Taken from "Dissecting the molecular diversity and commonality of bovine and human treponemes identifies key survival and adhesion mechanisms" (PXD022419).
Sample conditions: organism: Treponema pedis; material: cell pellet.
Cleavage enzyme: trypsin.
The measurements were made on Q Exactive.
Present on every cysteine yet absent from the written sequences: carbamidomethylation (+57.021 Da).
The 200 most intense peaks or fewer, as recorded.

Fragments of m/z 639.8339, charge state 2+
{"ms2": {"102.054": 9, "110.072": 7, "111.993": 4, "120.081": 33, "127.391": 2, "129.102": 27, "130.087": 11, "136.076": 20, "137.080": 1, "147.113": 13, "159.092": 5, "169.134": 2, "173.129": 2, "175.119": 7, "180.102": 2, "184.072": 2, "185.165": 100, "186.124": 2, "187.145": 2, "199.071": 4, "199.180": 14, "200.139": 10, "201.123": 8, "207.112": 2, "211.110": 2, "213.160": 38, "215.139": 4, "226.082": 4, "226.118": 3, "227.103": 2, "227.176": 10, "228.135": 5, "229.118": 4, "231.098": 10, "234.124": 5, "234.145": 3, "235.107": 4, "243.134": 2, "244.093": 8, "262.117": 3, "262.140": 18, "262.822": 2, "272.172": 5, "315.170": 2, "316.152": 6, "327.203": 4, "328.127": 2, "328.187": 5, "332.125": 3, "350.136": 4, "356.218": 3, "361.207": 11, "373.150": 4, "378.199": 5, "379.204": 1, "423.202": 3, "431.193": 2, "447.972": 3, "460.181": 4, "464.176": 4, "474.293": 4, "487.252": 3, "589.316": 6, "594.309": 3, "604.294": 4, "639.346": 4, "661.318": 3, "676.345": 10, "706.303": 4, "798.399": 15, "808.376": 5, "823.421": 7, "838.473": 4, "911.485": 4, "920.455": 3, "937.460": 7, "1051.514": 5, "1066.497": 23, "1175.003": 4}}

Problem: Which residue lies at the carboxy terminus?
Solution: The residue is lysine (K).

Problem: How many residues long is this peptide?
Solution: Residues: 11.

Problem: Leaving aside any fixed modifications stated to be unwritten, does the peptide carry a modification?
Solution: Nope.

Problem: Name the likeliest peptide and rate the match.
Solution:
* IVENFSDLVDK (0.99)

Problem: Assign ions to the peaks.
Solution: 102.05 = Imm-E | 120.08 = Imm-F | 129.10 = y1-H2O | 130.09 = y1-NH3 | 147.11 = y1 | 185.17 = a2 | 201.12 = int(VE-CO) | 207.11 = int(FS-CO) | 211.11 = int(VE-H2O) | 213.16 = b2 | 226.08 = int(EN-H2O) | 229.12 = int(VE) | 234.12 = int(NF-CO) | 235.11 = int(FS) | 244.09 = int(EN) | 262.12 = int(NF) | 262.14 = y2 | 316.15 = int(SDL) | 328.19 = int(DLV) | 332.13 = int(FSD-H2O) | 350.14 = int(FSD) | 361.21 = y3 | 464.18 = int(NFSD) | 474.29 = y4 | 589.32 = y5 | 676.35 = y6 | 823.42 = y7 | 937.46 = y8 | 1066.50 = y9
Apparently also in the isolation window: VINLSSNNYLGFANHPR [z=3] - 175.12 = y1 | 272.17 = y2 | 327.20 = b3 | 594.31 = y5 | 798.40 = y7 | 911.49 = y8